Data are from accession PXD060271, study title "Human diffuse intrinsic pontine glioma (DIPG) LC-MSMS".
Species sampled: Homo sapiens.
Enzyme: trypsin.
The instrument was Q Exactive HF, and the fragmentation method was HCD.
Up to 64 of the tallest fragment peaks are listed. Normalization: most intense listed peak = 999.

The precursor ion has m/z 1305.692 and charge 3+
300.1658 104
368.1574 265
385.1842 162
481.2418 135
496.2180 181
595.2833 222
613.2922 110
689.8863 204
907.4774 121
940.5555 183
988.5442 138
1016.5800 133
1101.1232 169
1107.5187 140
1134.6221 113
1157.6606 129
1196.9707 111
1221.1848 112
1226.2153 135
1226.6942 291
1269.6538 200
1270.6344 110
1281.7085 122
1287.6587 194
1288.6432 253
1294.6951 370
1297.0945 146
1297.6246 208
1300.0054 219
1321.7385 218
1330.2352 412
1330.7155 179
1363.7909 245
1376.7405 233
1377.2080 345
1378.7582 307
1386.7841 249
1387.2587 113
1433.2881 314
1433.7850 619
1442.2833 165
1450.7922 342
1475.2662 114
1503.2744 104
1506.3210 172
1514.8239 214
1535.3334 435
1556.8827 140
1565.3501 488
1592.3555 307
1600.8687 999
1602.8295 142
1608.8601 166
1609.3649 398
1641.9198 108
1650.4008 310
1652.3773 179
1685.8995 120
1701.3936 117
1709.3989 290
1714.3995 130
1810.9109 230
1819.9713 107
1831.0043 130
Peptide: GGNVGINSFGFGGSNVHIILRPNTQPPPAPAPH[+57.0215]ATLPR
Match confidence: 35%
Alternative assignments: another sequence or form (prob. 65%)
Precursor neutral mass: 3914.054 Da
Ions assigned:
  368.1574 b5-NH3
  385.1842 b5
  481.2418 b6-NH3
  595.2833 b7-NH3
  689.8863 y13++
  1016.5800 y9
  1101.1232 y20++
  1107.5187 b12
  1157.6606 y21++
  1281.7085 y12
  1300.0054 prec-NH3+++
  1378.7582 y13
  1433.2881 y27++
  1433.7850 y27++ isotope
  1535.3334 y29++
  1608.8601 y30++
  1609.3649 y30++ isotope
  1652.3773 y31++
  1709.3989 y32++
  1810.9109 b19-NH3